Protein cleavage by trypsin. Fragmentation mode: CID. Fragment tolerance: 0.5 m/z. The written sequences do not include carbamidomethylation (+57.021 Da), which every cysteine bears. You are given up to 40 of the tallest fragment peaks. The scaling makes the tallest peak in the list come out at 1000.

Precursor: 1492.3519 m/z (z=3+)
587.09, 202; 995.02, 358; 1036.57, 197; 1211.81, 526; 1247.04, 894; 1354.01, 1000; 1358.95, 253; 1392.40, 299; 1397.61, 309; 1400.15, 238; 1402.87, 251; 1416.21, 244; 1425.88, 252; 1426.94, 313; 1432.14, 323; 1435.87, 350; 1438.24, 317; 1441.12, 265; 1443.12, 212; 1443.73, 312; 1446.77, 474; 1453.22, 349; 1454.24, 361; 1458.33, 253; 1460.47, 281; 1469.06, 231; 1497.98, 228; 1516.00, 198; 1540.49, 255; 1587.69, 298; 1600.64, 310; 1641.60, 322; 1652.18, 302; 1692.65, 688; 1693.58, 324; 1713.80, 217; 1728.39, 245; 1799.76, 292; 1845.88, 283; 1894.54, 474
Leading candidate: TSVSEMLETLSDDDFVNVASFN[Deamidated]SNAQDVSCFQHLVQANVR
Confidence in the match: very low
Competing matches: TSVSEMLETLSDDDFVNVASFNSNAQDVSCFQ[Deamidated]HLVQANVR (very low); TSVSEMLETLSDDDFVNVASFNSN[Deamidated]AQDVSCFQHLVQANVR (very low); TSVSEMLETLSDDDFVNVASFNSNAQ[Deamidated]DVSCFQHLVQANVR (very low)
Localization is not certain.
Annotated peaks for the first candidate:
mz,ion
587.09,y5
1247.04,y22^2
1354.01,y24^2
1692.65,y30^2
1799.76,y32^2
1211.81,y10 or y21^2